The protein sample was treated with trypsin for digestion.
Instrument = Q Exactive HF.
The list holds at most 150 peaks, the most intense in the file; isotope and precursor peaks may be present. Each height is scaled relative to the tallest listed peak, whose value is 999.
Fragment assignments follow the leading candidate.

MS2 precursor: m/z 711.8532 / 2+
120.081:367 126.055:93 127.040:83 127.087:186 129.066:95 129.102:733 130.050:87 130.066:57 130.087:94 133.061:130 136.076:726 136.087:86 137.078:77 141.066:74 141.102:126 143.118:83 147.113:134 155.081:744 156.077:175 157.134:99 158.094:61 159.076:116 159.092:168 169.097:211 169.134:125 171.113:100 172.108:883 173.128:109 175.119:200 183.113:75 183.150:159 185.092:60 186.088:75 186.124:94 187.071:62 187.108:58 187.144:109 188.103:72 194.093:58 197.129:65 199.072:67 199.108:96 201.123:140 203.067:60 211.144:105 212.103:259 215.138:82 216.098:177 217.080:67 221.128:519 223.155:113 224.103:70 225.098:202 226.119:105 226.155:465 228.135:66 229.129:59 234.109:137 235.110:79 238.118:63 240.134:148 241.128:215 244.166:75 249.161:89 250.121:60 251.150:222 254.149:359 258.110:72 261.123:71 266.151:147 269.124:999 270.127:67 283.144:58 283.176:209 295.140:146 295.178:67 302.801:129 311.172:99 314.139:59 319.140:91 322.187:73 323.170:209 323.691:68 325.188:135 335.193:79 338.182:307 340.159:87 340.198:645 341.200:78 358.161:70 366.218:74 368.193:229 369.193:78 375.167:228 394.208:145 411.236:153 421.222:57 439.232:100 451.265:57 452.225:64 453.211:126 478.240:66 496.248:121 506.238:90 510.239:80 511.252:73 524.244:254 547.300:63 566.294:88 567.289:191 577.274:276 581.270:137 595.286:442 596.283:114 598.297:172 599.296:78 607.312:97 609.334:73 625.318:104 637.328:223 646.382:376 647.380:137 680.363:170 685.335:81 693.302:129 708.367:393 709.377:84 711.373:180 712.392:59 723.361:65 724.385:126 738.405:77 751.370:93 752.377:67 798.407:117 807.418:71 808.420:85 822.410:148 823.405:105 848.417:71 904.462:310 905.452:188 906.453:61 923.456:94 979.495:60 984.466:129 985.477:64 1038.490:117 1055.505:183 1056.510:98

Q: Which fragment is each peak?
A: y1 = 133.061, b3-H2O = 194.093, b3 = 212.103, y2-H2O = 216.098, y2-NH3 = 217.080, y2 = 234.109, a4 = 241.128, b4 = 269.124, b4 M+1 = 270.127, a5 = 340.198, a5 M+1 = 341.200, b5 = 368.193, b5 M+1 = 369.193, a6 = 411.236, b6-H2O = 421.222, b6 = 439.232, y5-NH3 = 581.270, y5 = 598.297, y5 M+1 = 599.296, y6 = 685.335, y7 = 798.407, y9 = 984.466, y9 M+1 = 985.477, y10-NH3 = 1038.490, y10 = 1055.505, y10 M+1 = 1056.510

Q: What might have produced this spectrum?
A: GGPGVAADLSHINTN
Estimated confidence: 90%
Other possibilities: GGPGVAADISHINTN [10%]

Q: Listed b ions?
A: b3, b4, b5 and b6.

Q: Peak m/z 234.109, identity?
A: The peak at m/z 234.109 is the ion y2, which here means the last 2 residues (TN), charge 1+.